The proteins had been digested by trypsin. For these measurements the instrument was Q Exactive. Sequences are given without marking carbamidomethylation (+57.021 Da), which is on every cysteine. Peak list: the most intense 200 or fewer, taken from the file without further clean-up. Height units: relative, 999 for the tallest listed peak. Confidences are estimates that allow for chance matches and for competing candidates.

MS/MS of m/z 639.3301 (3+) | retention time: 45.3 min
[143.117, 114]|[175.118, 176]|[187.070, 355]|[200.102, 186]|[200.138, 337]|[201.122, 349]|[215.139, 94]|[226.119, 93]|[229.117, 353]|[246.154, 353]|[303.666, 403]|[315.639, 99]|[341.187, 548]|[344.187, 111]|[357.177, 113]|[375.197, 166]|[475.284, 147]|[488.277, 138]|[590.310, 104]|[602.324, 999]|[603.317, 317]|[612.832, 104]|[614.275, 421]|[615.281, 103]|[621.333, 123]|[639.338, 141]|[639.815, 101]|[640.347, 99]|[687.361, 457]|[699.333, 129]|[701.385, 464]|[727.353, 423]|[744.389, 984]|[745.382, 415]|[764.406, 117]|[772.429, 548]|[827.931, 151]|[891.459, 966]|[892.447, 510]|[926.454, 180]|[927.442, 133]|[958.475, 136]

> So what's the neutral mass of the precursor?
1914.968 Da, from (m/z − 1.00728) × 3.

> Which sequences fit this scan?
VEAGAGEIAQVFGPDGSIAK
Est. probability: 99%

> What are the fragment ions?
internal AGA: 200.102
y2-H2O: 200.138
a2: 201.122
b2: 229.117
y7++: 344.187
b4: 357.177
y5: 475.284
y6: 590.310
b7: 614.275
b7 isotope: 615.281
y7: 687.361
b8: 727.353
y8: 744.389
y9: 891.459
b10: 926.454

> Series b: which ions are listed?
b2, b4, b7, b8 and b10.